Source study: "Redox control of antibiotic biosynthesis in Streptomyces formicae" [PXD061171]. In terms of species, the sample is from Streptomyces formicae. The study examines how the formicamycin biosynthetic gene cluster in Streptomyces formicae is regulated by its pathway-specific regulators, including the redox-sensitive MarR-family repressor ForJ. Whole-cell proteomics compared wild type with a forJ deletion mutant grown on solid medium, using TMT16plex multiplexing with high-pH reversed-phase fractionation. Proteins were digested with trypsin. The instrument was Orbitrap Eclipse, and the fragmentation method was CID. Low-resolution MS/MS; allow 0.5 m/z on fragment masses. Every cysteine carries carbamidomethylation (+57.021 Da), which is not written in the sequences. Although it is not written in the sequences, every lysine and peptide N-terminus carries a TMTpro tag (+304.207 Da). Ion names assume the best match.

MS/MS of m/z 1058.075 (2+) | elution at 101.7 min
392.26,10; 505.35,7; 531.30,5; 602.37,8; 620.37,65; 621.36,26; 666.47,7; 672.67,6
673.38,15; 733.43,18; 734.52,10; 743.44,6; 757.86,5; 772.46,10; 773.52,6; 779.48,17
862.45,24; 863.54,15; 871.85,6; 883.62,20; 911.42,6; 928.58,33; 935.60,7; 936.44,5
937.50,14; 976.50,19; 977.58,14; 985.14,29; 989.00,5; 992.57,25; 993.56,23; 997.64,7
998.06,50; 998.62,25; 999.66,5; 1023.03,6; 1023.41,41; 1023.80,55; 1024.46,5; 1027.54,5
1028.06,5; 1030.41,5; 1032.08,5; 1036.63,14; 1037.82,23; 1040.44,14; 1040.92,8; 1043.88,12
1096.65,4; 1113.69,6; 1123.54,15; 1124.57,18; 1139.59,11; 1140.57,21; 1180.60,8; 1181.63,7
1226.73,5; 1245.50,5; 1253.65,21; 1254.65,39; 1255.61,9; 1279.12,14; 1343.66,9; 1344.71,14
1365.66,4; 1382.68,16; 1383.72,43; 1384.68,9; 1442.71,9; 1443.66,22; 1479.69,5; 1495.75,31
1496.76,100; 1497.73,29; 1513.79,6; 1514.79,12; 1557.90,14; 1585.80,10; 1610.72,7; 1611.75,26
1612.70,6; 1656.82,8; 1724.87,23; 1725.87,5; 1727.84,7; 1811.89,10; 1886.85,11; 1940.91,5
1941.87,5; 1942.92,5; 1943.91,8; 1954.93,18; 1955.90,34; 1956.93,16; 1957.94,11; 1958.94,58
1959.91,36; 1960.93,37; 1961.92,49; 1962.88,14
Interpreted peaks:
| m/z | ion |
|---|---|
| 1496.76 | b(11)-NH3 |
| 620.37 | b(3) |
| 1495.75 | y(14) |
| 1497.73 | b(11)-NH3 M+1 |
| 621.36 | b(3) M+1 |
| 992.57 | y(10) |
| 862.45 | b(5) |
| 1253.65 | y(12) |
| 976.50 | b(6) |
| 733.43 | b(4) |
| 1382.68 | y(13) |
| 1123.54 | b(7) |
| 863.54 | b(5) M+1 |
| 673.38 | y(7) |
| 977.58 | b(6) M+1 |
| 1139.59 | y(11) |
| 772.46 | y(8) |
| 392.26 | b(1) |
| 734.52 | b(4) M+1 |
| 1343.66 | b(9) |
| 1442.71 | b(10) |
| 1180.60 | b(8) |
| 602.37 | y(6) or b(3)-H2O |
| 1181.63 | b(8) M+1 |
| 1610.72 | y(15) |
| 505.35 | b(2) |
| 935.60 | y(9) |
| 773.52 | y(8) M+1 |
| 1513.79 | b(11) |
| 1941.87 | b(16) M+1 |
| 1940.91 | b(16) |
| 531.30 | y(5) |
| 936.44 | y(9) M+1 |
| 1365.66 | y(13)-NH3 |
Top hit: SLDIENFGYVAAAALTR (0.99)
Calculated mass: 2114.1333 Da; Share of listed intensity explained: 34%; Source protein: DNA ligase (ligA, A0A291QFV7); Protein positions: 456-472; Species: Streptomyces formicae